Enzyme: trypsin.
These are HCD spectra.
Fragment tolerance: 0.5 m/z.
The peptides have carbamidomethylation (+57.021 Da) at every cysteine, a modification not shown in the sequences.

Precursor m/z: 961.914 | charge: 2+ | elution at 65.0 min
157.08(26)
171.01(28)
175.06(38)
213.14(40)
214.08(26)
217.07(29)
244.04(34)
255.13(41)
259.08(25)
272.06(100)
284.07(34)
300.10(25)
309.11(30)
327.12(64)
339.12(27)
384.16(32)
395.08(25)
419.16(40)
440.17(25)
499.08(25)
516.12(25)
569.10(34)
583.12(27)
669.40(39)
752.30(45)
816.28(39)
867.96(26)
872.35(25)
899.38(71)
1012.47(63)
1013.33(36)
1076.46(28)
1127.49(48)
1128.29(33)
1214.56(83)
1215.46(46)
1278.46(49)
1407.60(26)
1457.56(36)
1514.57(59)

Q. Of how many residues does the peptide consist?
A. A total of 16 residues.

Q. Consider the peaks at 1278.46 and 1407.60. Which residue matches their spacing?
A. Gap of 129.14 observed, consistent with residue mass 129.04 for glutamate (E).

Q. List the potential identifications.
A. ESQGNESDLFM(ox)SYFPR
Estimated probability: 99%

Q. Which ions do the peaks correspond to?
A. 157.08 y1-H2O; 175.06 y1; 217.07 b2; 272.06 y2; 327.12 b3-H2O; 384.16 b4-H2O; 419.16 y3; 499.08 b5-NH3; 516.12 b5; 669.40 y5; 816.28 y6; 1076.46 y8; 1278.46 y10; 1407.60 y11

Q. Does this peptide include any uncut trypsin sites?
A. Count: 0.